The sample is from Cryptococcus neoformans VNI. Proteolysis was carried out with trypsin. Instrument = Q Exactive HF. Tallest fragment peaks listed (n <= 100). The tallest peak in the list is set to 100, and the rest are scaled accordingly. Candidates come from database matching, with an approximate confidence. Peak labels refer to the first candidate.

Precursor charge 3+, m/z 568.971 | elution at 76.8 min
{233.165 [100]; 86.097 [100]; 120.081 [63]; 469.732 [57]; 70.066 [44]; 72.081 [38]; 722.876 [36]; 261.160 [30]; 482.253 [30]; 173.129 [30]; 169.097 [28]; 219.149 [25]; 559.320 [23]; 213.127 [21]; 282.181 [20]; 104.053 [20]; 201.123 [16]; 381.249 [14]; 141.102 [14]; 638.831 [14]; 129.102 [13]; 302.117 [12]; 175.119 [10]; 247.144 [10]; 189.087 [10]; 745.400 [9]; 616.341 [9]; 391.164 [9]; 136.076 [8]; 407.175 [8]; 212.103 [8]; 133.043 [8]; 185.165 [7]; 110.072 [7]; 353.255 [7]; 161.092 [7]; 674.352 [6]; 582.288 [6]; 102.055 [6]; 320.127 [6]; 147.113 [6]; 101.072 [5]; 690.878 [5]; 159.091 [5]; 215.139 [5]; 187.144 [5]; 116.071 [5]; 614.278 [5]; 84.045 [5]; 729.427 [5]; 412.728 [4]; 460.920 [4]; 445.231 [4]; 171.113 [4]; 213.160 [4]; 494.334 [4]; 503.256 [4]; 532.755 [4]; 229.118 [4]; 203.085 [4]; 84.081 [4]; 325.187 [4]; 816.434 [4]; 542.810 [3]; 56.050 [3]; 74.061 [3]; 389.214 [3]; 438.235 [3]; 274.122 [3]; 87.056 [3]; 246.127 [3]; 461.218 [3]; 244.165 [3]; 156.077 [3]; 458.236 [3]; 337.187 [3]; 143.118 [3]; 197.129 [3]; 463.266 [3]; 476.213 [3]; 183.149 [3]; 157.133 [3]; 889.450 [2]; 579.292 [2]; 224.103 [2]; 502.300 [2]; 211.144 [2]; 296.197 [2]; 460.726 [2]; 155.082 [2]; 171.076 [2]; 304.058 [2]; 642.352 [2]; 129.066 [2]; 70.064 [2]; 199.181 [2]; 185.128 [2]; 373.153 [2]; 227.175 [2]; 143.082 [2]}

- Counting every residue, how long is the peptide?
  The peptide is 14 residues long.

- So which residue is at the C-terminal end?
  Arginine (R)

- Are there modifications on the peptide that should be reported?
  Yes, the peptide carries oxidation on M12.

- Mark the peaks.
  233.17 -> a2, 86.10 -> L/I immonium, 120.08 -> F immonium, 70.07 -> P immonium, 72.08 -> V immonium, 722.88 -> y12 2+, 261.16 -> b2, 482.25 -> y12 3+, 169.10 -> int PA, 282.18 -> int IPA, 104.05 -> M immonium, 381.25 -> int PALV, 141.10 -> int PA-CO, 638.83 -> y10 2+, 175.12 -> y1, 185.17 -> int LV-CO, 674.35 -> y11 2+, 582.29 -> y9 2+, 102.06 -> E immonium, 690.88 -> y12-CH4SO 2+, 84.05 -> E-H2O immonium, 213.16 -> int LV, 494.33 -> int PALVI, 532.76 -> y8 2+, 84.08 -> K-NH3 immonium, 87.06 -> N immonium, 476.21 -> y7 2+, 183.15 -> int IP-CO, 157.13 -> int AL-CO, 579.29 -> y4, 211.14 -> int IP, 642.35 -> y11-CH4SO 2+, 185.13 -> int AL

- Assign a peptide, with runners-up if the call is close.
  FIPALVINEEEM[Oxidation]KR
Assignment confidence: 99%
Next best: n/a
Probable co-eluting peptide: FVC[Carbamidomethyl]LIDNVR (2+), giving 247.14 -> b2, 407.18 -> b3, 503.26 -> y4, 616.34 -> y5, 729.43 -> y6, 889.45 -> y7